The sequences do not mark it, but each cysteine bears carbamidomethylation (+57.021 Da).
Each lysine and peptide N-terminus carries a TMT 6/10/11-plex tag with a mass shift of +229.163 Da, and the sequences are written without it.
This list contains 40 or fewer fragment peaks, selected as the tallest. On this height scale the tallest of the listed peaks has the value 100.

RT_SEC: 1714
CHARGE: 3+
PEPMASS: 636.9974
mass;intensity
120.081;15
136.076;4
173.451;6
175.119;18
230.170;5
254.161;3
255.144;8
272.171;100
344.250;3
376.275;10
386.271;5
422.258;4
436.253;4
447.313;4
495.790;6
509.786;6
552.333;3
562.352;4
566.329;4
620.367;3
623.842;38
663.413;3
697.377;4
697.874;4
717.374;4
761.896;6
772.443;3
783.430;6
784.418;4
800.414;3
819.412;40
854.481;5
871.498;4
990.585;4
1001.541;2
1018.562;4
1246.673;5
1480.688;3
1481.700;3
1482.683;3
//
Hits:
1. RPPGYAFLDFEDPR, probability 99%
PTMs: only the fixed ones
Molecular formula: C86[13C]4H130N21[15N]O24
Calculated mass: 1907.9733 Da
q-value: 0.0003
Precursor neutral mass: 1907.970 Da
Residues the ladder does not order: P2-A6
Peak labels: 175.12: y1, 272.17: y2, 386.27: b1, 871.50: b6, 436.25: b6²⁺, 1018.56: b7, 509.79: b7²⁺, 566.33: b8²⁺, 1246.67: b9, 623.84: b9²⁺, 697.38: b10²⁺, 761.90: b11²⁺, 819.41: b12²⁺, 254.16: y2-H2O, 255.14: y2-NH3, 620.37: b4-NH3, 783.43: b5-NH3, 1001.54: b7-NH3, 120.08: imm. F, 136.08: imm. Y, 230.17: cleaved tag, 697.87: b10²⁺ iso1

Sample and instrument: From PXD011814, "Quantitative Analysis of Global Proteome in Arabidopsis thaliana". The sample is from Arabidopsis thaliana. Liquid nitrogen grinding, urea lysis, TCA precipitation, trypsin digestion, TMT 6-plex labelling, high pH RP-HPLC into 18 fractions, nanoLC-MS/MS on Q Exactive with EASY-nLC 1000. Sample conditions: material: seedling. Digested with trypsin. Instrument: Q Exactive, HCD.